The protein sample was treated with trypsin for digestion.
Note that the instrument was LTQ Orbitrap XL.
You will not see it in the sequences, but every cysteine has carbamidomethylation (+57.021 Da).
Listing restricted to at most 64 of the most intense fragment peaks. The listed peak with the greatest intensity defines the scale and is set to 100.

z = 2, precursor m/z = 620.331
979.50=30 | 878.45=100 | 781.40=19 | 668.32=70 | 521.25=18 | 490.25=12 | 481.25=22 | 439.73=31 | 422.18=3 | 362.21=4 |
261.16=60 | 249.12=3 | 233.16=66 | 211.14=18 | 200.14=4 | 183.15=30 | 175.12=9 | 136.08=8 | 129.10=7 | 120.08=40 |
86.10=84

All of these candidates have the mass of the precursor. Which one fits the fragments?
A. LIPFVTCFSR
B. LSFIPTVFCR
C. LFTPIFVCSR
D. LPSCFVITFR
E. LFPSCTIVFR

Best fit: C
The counts of b and y ions that match are 1 for A, 1 for B, 11 for C, 2 for D and 4 for E.

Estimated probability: 0.99
Fragment assignments:
mz,ion
175.12,y1
422.18,y3
521.25,y4
668.32,y5
781.40,y6
878.45,y7
439.73,y7++
979.50,y8
490.25,y8++
261.16,b2
362.21,b3
481.25,y8-H2O++
233.16,a2
183.15,int. PI-CO
211.14,int. PI
249.12,int. FT
86.10,immonium L/I
120.08,immonium F